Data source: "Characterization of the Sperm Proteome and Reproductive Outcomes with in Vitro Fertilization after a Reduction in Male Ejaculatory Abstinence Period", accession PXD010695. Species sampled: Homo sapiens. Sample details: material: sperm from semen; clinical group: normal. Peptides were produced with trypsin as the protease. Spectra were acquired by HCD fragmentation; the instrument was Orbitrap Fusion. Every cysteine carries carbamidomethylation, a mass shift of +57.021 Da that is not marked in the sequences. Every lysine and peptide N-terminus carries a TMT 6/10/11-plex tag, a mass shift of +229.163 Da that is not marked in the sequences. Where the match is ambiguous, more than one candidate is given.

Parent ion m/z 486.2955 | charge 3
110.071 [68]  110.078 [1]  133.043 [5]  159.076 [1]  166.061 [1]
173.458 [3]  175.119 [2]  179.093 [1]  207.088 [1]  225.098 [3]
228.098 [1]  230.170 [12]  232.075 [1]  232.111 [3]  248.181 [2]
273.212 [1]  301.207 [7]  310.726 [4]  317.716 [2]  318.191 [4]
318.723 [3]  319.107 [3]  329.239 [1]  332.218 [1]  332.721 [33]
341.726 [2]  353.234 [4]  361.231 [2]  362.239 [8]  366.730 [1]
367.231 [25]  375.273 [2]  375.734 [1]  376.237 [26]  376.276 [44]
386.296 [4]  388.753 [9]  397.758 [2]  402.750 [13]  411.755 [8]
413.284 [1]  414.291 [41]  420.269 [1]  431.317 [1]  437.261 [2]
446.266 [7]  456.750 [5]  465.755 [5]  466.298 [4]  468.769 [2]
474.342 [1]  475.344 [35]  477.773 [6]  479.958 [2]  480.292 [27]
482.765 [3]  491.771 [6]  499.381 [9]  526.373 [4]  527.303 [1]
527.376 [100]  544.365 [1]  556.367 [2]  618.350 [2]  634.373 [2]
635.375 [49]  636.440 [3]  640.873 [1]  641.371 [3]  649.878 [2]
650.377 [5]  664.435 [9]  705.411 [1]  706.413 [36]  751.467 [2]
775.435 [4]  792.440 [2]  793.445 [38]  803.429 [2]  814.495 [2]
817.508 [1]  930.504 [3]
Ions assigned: 110.07 is immonium H, 133.04 is immonium C(cam), 159.08 is int(SA), 207.09 is int(HS-H2O), 225.10 is int(HS), 230.17 is cleaved tag, 232.08 is int(AC), 273.21 is a1, 301.21 is b1, 318.19 is y3^2, 319.11 is int(SAC), 332.72 is b4^2, 367.23 is b5-H2O^2, 376.24 is b5^2, 376.28 is y1, 386.30 is a2, 402.75 is b6-H2O^2, 411.76 is b6^2, 414.29 is b2, 456.75 is y6-H2O^2, 465.76 is y6^2, 475.34 is y2, 480.29 is parent-H2O^3, 482.77 is b7-H2O^2, 491.77 is b7^2, 499.38 is a3, 527.38 is b3, 618.35 is y3-NH3, 635.38 is y3, 636.44 is a4, 664.44 is b4, 706.41 is y4, 751.47 is b5, 775.44 is y5-H2O, 793.45 is y5, 930.50 is y6
Interpretation: ALIHSACVK
Probability: 99%
Other possibilities: n/a
Modifications: only the fixed ones | Theoretical neutral mass: 1455.8638 Da | Backbone bonds with an ion: 8 of 8 | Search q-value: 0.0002 | Order not shown by the fragments: none